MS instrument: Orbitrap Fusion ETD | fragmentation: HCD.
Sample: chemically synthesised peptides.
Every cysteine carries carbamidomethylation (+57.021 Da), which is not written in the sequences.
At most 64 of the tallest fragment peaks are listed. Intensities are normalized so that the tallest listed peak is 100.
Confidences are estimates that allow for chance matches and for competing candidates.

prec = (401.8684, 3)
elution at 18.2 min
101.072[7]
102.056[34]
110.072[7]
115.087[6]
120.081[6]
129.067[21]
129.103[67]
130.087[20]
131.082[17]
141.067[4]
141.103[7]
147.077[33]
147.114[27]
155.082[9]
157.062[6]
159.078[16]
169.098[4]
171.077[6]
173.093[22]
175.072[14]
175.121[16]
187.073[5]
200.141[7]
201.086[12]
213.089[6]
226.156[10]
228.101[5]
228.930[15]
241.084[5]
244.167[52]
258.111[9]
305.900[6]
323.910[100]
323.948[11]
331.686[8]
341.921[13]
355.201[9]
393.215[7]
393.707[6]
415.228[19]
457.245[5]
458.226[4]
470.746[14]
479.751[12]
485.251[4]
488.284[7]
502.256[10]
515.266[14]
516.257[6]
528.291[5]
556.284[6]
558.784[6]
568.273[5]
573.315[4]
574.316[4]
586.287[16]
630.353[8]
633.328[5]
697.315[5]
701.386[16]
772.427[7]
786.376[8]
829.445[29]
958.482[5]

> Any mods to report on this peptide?
Nope.

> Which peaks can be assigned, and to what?
y(1) +K 147.114
y(2) +P 244.167
y(4) +EE 502.256
y(5) +K 630.353
y(6) +A 701.386
y(7) +A 772.427
y(8) +G 829.445
y(8)^2+ 415.228
y(9) +E 958.482
y(9)^2+ 479.751
y(10)^2+ +A 515.266
y(11)^2+ +S 558.784
b(2) +SS 175.072
y(1)-18 129.103
y(1)-17 130.087
y(2)-18 226.156
y(3)-18 355.201
y(9)-18^2+ 470.746
b(2)-18 157.062
b(3)-18 228.101
a(2) 147.077
internal AEG 258.111
internal AKEE 458.226
immonium E 102.056

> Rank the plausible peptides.
SSAEGAAKEEPK, 99%

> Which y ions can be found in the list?
y1, y2, y4, y5, y6, y7, y8, y9, y10 and y11.